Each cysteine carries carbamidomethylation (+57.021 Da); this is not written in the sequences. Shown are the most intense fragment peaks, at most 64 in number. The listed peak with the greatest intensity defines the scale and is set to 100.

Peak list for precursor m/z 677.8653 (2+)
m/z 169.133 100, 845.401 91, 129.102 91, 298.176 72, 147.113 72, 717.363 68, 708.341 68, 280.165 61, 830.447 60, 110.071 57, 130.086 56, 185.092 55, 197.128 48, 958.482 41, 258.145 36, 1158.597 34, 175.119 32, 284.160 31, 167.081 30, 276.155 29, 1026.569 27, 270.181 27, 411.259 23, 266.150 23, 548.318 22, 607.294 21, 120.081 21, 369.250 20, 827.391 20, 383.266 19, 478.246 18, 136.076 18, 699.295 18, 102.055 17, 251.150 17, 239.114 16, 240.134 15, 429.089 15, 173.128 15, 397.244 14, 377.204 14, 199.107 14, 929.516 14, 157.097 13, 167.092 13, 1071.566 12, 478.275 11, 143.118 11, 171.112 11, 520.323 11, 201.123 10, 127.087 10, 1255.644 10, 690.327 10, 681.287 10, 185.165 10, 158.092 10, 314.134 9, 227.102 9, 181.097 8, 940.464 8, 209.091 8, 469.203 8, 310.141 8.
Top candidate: VPSLLHTETTEK
Certainty: very high
Other candidates: none in contention
Formula: C59H99N15O21; Calculated monoisotopic mass: 1353.7140 Da; Precursor mass error: +1.5 ppm; Share of listed intensity explained: 73%; From protein: Alpha-2-macroglobulin (A2M, P01023); Position in protein: 35-46; Measured neutral mass: 1353.716 Da; Order not fixed by the main ion series: none
Peak assignments:
imm. E	102.055
imm. H	110.071
y1-18	129.102
y1-17	130.086
y1	147.113
PS-28 internal	157.097
PS-18 internal	167.081
a2	169.133
SL-28 internal	173.128
PS internal	185.092
b2	197.128
SL internal	201.123
HT internal	239.114
LH internal	251.150
y2-18	258.145
b3-18	266.150
y2	276.155
PSL-18 internal	280.165
b3	284.160
PSL internal	298.176
a4	369.250
y3	377.204
b4	397.244
PSLL internal	411.259
HTET internal	469.203
y4	478.246
PSLLH internal	548.318
y5	607.294
y6-18	690.327
y6	708.341
y7-18	827.391
y7	845.401
y8-18	940.464
y8	958.482
y9	1071.566
y10	1158.597
y11	1255.644

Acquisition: In terms of species, the sample is from Homo sapiens. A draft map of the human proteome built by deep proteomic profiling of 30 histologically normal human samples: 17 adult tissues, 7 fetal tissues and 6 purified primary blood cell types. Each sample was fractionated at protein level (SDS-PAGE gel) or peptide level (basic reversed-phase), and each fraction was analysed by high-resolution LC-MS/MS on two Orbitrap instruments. The sample: clinical group: histologically normal; time: adult; material: monocytes; extract: SDS-PAGE gel protein fractionation; method: gel fractionation, LTQ Orbitrap Velos; fraction: 20. The fragments were produced by HCD.